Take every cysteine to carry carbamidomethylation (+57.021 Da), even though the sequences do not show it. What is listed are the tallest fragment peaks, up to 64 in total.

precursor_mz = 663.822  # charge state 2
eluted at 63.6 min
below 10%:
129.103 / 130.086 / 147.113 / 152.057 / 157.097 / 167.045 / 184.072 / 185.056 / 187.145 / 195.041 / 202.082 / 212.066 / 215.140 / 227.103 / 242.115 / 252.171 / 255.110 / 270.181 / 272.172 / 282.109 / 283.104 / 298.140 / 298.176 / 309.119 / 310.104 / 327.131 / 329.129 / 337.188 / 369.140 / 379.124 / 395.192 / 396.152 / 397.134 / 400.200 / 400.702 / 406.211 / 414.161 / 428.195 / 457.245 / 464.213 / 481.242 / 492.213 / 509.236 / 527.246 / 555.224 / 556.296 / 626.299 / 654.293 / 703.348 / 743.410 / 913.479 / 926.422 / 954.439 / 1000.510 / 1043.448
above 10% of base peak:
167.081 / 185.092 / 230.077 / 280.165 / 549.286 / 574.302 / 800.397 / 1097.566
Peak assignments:
147.113 → y1 +K
406.211 → y3 +CV
574.302 → y5 +PA
703.348 → y6 +E
800.397 → y7 +P
400.702 → y7(2+)
913.479 → y8 +L
457.245 → y8(2+)
1000.510 → y9 +S
1097.566 → y10 +P
549.286 → y10(2+)
230.077 → b2 +ND
327.131 → b3 +P
414.161 → b4 +S
527.246 → b5 +L
129.103 → y1-H2O
130.086 → y1-NH3
212.066 → b2-H2O
309.119 → b3-H2O
310.104 → b3-NH3
396.152 → b4-H2O
397.134 → b4-NH3
509.236 → b5-H2O
202.082 → a2
157.097 → internal PS-CO
167.081 → internal PS-H2O
185.092 → internal PS
227.103 → internal PE
280.165 → internal PSL-H2O
298.140 → internal EPA
298.176 → internal PSL
329.129 → internal PAC
395.192 → internal PEPA
428.195 → internal PACV
555.224 → internal PEPAC
654.293 → internal PEPACV
Call: NDPSLPEPACVK
Reliability: confident
Modifications: only the fixed ones
Chemical formula: C56H91N15O20S
Calculated mass: 1325.6286 Da
Intensity explained: 85%
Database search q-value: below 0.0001
Protein: Asparagine--tRNA ligase, cytoplasmic (Nars1, Q8BP47)
Protein positions: 116-127
Residues the ladder does not order: N1-D2, P8-A9, C10-V11

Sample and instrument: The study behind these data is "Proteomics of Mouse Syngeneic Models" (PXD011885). Taxonomy: Mus musculus. Sample conditions: strain: CT26; tumor type: colorectal cancer; extract: membrane-enriched fraction. The sample was digested using trypsin. The instrument was Q Exactive, and the fragmentation method was HCD.